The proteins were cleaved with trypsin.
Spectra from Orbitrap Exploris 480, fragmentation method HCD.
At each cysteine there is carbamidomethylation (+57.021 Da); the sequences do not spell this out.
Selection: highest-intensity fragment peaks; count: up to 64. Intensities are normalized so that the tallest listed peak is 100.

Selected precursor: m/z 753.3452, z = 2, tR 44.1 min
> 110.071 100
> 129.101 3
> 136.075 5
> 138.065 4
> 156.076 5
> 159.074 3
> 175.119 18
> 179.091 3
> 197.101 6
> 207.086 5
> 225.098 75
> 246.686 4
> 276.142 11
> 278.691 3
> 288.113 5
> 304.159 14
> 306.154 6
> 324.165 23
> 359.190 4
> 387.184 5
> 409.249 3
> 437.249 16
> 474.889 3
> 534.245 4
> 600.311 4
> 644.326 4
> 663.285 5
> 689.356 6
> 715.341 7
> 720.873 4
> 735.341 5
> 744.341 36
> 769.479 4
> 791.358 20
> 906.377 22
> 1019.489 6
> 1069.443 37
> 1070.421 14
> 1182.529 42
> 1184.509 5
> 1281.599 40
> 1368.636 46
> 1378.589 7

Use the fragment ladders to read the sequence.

Since the precursor at m/z 753.3452 has charge 2+, its neutral mass is 1504.676 Da.

Take water plus a proton (19.018) as the start and read the y series from the C-terminus:
y1 175.119: +156.101 = R
y2 304.159: +129.040 = E
y4 534.245: +230.086 = a gap that may be E + T (this step gives no order)
y5 663.285: +129.040 = E
y6 791.358: +128.073 = Q
y7 906.377: +115.019 = D
y8 1069.443: +163.066 = Y
y9 1182.529: +113.086 = L/I
y10 1281.599: +99.070 = V
y11 1368.636: +87.037 = S
How far from the last y ion to MH+? 137.05 = H

The b-ion series, read from the N-terminus, with a start of 1.007 (one proton):
b2 225.098: +224.091 = a gap that may be H + S (this step gives no order)
b3 324.165: +99.067 = V
b4 437.249: +113.084 = L/I
b5 600.311: +163.062 = Y
b6 715.341: +115.030 = D

Result: HSVLYDQE[gap 230.086]ER, incomplete where a mass is shown. L stands for leucine or isoleucine, which have the same mass.

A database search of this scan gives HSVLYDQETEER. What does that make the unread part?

Gap 230.086 -> TE (230.090)
The peptide's calculated mass is 1504.679 Da.

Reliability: secure
Explained peaks: H immonium (110.071), Y immonium (136.075), y1 (175.119), a2 (197.101), b2-H2O (207.086), b2 (225.098), y2 (304.159), b3-H2O (306.154), b3 (324.165), b4 (437.249), y4 (534.245), b5 (600.311), y5 (663.285), b6 (715.341), precursor-H2O++ (744.341), y6 (791.358), y7 (906.377), y8 (1069.443), y9 (1182.529), b10-H2O (1184.509), y10 (1281.599), y11 (1368.636)